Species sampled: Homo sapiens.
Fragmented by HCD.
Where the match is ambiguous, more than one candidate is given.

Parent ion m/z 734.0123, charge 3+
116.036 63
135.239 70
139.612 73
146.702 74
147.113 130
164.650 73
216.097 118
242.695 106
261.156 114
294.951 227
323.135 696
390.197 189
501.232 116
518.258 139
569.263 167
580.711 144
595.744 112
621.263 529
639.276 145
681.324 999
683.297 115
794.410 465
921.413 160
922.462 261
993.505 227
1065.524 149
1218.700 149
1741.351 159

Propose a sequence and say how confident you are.
EPNPNSPANSQAAQLYQENK (confident, 99%)

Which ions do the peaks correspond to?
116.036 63 ?
135.239 70 ?
139.612 73 ?
146.702 74 ?
147.113 130 y1
164.650 73 ?
216.097 118 int(SQ)
242.695 106 ?
261.156 114 y2
294.951 227 ?
323.135 696 b3-H2O
390.197 189 y3
501.232 116 y4-NH3
518.258 139 y4
569.263 167 ?
580.711 144 ?
595.744 112 ?
621.263 529 b6-H2O
639.276 145 b6
681.324 999 y5
683.297 115 ?
794.410 465 y6
921.413 160 b9
922.462 261 y7
993.505 227 y8
1065.524 149 ?
1218.700 149 ?
1741.351 159 ?

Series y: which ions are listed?
y1, y2, y3, y4, y5, y6, y7 and y8.